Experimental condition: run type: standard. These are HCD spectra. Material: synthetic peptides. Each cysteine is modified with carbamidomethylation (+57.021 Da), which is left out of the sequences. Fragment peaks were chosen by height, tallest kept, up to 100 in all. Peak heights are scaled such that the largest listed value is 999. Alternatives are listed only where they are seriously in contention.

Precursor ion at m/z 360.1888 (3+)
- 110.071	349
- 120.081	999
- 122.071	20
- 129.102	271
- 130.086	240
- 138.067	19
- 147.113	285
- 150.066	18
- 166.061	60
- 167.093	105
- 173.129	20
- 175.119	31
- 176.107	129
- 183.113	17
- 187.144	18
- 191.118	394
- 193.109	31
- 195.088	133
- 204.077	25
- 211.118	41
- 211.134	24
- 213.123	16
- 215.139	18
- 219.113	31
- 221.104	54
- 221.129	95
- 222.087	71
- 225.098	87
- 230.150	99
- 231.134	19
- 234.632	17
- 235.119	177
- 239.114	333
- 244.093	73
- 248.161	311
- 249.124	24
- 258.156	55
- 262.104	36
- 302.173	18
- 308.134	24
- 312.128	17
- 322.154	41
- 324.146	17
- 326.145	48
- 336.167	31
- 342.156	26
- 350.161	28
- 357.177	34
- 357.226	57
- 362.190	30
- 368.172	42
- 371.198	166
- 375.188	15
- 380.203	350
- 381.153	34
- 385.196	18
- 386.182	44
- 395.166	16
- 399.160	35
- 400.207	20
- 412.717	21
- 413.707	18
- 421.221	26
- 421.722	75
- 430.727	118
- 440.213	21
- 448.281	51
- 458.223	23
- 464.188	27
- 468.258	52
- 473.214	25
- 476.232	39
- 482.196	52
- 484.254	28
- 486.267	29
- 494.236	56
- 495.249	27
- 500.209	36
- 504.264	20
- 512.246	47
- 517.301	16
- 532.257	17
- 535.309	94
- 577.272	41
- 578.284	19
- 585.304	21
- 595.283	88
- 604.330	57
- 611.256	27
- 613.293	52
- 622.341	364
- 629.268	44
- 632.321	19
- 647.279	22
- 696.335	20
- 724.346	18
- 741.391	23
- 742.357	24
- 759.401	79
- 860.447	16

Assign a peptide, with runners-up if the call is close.
AFTHSSSLTK
Match probability: 0.99
Could also be: none

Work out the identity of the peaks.
147.11 [y1], 248.16 [y2], 448.28 [y4], 535.31 [y5], 622.34 [y6], 759.40 [y7], 380.20 [y7(2+)], 860.45 [y8], 430.73 [y8(2+)], 504.26 [y9(2+)], 219.11 [b2], 129.10 [y1-H2O], 130.09 [y1-NH3], 230.15 [y2-H2O], 231.13 [y2-NH3], 517.30 [y5-H2O], 604.33 [y6-H2O], 741.39 [y7-H2O], 371.20 [y7-H2O(2+)], 421.72 [y8-H2O(2+)], 191.12 [a2], 187.14 [int(LT-CO)], 211.12 [int(TH-CO)], 215.14 [int(LT)], 221.10 [int(TH-H2O)], 221.13 [int(FT-CO)], 225.10 [int(HS)], 239.11 [int(TH)], 244.09 [int(SSS-H2O)], 249.12 [int(FT)], 262.10 [int(SSS)], 302.17 [int(SLT)], 308.13 [int(THS-H2O)], 312.13 [int(HSS)], 326.15 [int(THS)], 368.17 [int(FTH-H2O)], 375.19 [int(SSSL)], 386.18 [int(FTH)], 399.16 [int(HSSS)], 473.21 [int(FTHS)], 110.07 [imm(H)], 120.08 [imm(F)]